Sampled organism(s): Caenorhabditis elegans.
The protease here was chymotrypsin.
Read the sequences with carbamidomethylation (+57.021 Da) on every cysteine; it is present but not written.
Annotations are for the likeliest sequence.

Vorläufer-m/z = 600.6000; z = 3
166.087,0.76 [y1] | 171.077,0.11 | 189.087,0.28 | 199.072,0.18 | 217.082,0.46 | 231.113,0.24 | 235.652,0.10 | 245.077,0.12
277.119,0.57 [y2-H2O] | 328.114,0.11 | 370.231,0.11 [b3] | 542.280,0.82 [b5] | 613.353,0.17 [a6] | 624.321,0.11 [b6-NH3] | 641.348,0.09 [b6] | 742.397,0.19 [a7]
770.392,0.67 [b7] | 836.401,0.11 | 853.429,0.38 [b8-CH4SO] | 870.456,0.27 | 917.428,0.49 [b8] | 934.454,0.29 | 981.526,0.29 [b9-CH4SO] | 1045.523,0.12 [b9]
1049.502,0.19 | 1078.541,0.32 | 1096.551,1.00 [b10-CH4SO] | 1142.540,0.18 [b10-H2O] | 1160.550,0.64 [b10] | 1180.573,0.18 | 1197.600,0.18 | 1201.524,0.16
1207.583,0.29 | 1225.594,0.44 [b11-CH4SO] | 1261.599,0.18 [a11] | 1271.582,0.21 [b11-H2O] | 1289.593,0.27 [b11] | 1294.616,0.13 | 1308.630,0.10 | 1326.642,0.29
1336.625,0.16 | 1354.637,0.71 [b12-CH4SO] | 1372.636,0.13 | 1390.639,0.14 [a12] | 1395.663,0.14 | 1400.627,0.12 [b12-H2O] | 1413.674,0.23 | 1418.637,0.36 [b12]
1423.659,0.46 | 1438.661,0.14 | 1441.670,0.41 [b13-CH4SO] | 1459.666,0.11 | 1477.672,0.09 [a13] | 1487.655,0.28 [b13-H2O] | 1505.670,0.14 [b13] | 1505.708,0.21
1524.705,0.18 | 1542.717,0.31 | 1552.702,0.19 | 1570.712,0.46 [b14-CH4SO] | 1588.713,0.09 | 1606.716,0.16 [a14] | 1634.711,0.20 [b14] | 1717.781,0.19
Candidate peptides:
* RGRGDVEM[Oxidation]KDEESEF 99%
Modified residues: oxidation on M8; Calculated monoisotopic mass: 1798.7792 Da; Precursor error: -0.6 ppm; Matched intensity: 62%; Bonds covered: 11 of 14; From protein: WD_REPEATS_REGION domain-containing protein (pwp-1, Q9NAQ2); Protein positions: 65-79; Protein's organism: Caenorhabditis elegans; Neutral mass: 1798.778 Da; Order not shown by the fragments: R1-R3, G4-D5